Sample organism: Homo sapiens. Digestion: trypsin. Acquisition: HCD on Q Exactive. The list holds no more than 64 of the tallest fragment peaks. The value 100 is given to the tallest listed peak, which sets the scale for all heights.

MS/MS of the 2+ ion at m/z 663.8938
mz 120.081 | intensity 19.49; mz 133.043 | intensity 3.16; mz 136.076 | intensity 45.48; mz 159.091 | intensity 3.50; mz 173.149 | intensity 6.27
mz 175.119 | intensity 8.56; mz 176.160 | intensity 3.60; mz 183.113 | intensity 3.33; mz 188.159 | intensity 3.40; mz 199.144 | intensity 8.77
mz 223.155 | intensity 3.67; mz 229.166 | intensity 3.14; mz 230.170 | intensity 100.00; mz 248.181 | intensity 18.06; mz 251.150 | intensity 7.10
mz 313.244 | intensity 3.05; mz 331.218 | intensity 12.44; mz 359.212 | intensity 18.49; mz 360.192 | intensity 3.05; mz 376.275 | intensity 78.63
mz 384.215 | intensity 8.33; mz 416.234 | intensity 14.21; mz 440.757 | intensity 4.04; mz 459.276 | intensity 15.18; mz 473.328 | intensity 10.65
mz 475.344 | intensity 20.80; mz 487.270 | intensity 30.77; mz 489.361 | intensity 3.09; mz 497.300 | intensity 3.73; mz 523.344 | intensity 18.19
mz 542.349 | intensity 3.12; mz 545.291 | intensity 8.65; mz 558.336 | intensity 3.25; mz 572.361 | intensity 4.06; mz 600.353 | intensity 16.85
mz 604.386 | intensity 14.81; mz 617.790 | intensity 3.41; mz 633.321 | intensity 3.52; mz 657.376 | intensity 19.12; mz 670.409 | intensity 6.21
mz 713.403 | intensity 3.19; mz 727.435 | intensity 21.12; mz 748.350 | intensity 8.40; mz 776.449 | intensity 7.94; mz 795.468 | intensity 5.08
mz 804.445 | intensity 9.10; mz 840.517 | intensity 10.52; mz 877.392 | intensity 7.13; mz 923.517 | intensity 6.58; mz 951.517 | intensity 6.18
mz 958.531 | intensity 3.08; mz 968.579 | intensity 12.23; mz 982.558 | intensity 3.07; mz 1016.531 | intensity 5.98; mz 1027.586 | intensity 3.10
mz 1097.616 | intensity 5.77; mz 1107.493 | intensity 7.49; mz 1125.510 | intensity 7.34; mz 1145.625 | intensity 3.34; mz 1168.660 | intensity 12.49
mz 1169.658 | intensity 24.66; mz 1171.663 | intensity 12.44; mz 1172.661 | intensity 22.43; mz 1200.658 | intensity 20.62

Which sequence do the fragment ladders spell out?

The neutral mass of the precursor (m/z 663.8938, 2+) is 1325.773 Da.

Starting from water plus a proton (19.018), the y series reads from the C-terminus:
y1 376.275: +357.257 = K(+229.16)
y2 523.344: +147.069 = F
y3 670.409: +147.065 = F
y4 727.435: +57.026 = G
y5 840.517: +113.082 = L/I
y ion 968.579: +128.062 = a gap consistent with Q, or A + G
Gap from the last y ion to MH+: 358.20 = E with the terminal +229.16

The b series goes from the N-terminus, and its starting value is a proton (1.007):
b1 359.212: +358.205 = E with the terminal +229.16
b2 416.234: +57.022 = G
b3 487.270: +71.036 = A
b4 600.353: +113.083 = L/I
b5 657.376: +57.023 = G
b6 804.445: +147.069 = F
b7 951.517: +147.072 = F
Step from the final b ion to the whole peptide (MH+ - H2O): 357.25 = K(+229.16)

matched_peptide = [+229.1629]-EGALGFFK[+229.1629]; calculated_mass = 1325.775 Da. The masses do not tell L from I, so that choice is not read from the ladders.

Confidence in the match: 99%
Explained peaks:
230.170 → intact tag
376.275 → y1
487.270 → b3
727.435 → y4
120.081 → imm. F
657.376 → b5
359.212 → b1
523.344 → y2
600.353 → b4
459.276 → a3
416.234 → b2
331.218 → a1
968.579 → y7
840.517 → y5
804.445 → b6
776.449 → a6
923.517 → a7
670.409 → y3
951.517 → b7
572.361 → a4